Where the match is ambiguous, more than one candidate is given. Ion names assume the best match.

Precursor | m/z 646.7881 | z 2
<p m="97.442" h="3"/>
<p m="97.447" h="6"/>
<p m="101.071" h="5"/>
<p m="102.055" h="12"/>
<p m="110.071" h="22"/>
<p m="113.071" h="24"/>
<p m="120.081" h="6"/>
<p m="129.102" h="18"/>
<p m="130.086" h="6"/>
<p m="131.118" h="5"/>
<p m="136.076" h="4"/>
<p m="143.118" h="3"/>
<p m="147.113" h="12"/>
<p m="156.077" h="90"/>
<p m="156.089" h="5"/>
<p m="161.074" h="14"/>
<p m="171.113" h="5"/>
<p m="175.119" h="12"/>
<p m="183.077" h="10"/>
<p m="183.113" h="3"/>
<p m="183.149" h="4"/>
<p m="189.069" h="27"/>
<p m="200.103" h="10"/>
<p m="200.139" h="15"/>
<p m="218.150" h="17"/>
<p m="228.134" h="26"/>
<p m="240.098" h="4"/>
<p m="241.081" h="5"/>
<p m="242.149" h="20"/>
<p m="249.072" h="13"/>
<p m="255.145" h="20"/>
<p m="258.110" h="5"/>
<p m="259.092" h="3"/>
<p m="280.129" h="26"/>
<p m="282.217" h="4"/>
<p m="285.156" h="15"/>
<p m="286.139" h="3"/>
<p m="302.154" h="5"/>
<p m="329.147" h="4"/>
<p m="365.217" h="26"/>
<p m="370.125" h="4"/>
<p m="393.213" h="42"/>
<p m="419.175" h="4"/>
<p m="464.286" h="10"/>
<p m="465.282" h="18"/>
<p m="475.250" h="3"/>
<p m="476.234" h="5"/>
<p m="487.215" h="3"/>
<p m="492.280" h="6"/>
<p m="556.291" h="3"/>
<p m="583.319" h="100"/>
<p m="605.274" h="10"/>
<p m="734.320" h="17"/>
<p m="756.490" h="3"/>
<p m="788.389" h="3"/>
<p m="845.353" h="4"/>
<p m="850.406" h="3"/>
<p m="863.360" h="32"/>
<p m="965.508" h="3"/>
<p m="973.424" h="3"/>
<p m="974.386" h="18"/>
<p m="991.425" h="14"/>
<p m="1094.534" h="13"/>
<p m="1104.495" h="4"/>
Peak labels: {"147.113": "y1 +K", "218.150": "y2 +A", "476.234": "y4 +EE", "605.274": "y5 +E", "734.320": "y6 +E", "863.360": "y7 +E", "991.425": "y8 +Q", "1104.495": "y9 +L", "189.069": "b2 +GM", "302.154": "b3 +L", "129.102": "y1-H2O", "130.086": "y1-NH3", "200.139": "y2-H2O", "845.353": "y7-H2O", "974.386": "y8-NH3", "161.074": "a2", "101.071": "imm Q", "102.055": "imm E"}
Ranking: {"GMLQEEEEEAK": 0.99}
Molecular formula: C52H85N13O23S
Error: +1.1 ppm
Intensity explained: 28%
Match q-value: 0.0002
Protein: Capping protein-inhibiting regulator of actin dynamics (Cracd, Q5PR69)

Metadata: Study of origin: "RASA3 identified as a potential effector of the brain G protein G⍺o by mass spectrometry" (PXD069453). Taxonomy: Mus musculus. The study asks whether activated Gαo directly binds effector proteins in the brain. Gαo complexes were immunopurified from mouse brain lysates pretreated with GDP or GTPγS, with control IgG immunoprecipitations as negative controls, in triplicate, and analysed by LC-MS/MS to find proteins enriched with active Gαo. The sample: material: whole brain lysate immunoprecipitate; treatment: control IgG IP; extract: gel plug in-gel tryptic digest. Enzyme: trypsin. The spectra come from Q Exactive Plus, and fragmentation was by HCD.